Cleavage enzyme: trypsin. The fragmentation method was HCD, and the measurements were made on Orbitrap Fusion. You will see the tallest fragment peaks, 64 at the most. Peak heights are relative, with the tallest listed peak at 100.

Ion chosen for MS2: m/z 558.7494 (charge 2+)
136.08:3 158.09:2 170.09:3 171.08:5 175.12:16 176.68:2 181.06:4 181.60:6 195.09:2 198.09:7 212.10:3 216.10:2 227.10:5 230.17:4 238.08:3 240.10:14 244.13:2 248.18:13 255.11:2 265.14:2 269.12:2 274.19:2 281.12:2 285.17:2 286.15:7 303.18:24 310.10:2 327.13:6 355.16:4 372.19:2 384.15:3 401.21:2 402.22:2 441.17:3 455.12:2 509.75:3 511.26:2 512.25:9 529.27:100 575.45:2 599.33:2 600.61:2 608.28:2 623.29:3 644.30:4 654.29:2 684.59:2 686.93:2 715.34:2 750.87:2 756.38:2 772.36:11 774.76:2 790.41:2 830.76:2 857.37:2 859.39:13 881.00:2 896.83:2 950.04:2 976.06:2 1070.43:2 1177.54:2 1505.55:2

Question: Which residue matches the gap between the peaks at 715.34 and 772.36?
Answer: The spacing comes out at 57.02. That corresponds to glycine (G), residue mass 57.02.

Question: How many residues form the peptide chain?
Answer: Number of residues: 10.

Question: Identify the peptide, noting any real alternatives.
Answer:
* (ac)-SQSGADPEQR | 0.99

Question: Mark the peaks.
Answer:
529.27	y4
303.18	y2
175.12	y1
240.10	b2-18
859.39	y8
772.36	y7
512.25	y4-17
286.15	y2-17
198.09	internal QS-18
327.13	b3-18
227.10	internal PE
644.30	y5
355.16	internal PEQ
384.15	b4-18
715.34	y6
158.09	y1-17
285.17	y2-18
216.10	internal QS
511.26	y4-18

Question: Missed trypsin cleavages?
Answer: No missed cleavages.

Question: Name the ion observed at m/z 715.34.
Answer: The signal at m/z 715.34 corresponds to y6, namely the last 6 residues (ADPEQR), charge 1+.

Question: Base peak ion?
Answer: The ion y4 gives the peak at m/z 529.27; it corresponds to the last 4 residues (PEQR), charge 1+.

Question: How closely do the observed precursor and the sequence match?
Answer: By calculation the m/z is 558.7494, which means an error of -0.1 ppm.